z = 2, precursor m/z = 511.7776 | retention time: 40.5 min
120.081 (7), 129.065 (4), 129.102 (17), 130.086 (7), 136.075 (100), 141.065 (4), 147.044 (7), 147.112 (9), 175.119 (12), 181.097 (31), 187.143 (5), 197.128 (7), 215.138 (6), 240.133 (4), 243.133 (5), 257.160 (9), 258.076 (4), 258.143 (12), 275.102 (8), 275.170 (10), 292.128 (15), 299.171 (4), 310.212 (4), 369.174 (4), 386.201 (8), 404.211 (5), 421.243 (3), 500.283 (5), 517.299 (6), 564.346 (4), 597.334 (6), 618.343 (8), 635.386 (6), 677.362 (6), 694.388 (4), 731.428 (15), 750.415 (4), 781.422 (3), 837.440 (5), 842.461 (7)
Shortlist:
* YQLTLEQK (0.99)
Modifications: none; Chemical formula: C46H75N11O15; Calculated monoisotopic mass: 1021.5444 Da; Precursor error: -3.7 ppm; Matched intensity: 68%; Protein: RUN domain-containing protein 3B (Rundc3b, Q6PDC0); Position in protein: 260-267; Organism: Mus musculus; Observed mass: 1021.541 Da
Ion assignments: 147.112 y1, 275.170 y2, 404.211 y3, 517.299 y4, 618.343 y5, 731.428 y6, 292.128 b2, 129.102 y1-H2O, 130.086 y1-NH3, 257.160 y2-H2O, 258.143 y2-NH3, 386.201 y3-H2O, 842.461 y7-NH3, 421.243 y7-H2O++, 275.102 b2-NH3, 187.143 int. LT-CO, 197.128 int. LT-H2O, 215.138 int. LT, 243.133 int. LE, 136.075 immonium Y

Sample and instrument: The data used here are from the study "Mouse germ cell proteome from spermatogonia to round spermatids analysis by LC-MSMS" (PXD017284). The sample was taken from Mus musculus. Experimental condition: material: male germ cells; fraction: fraction 2. Protease: trypsin. The fragmentation method was HCD, and the measurements were made on Q Exactive HF.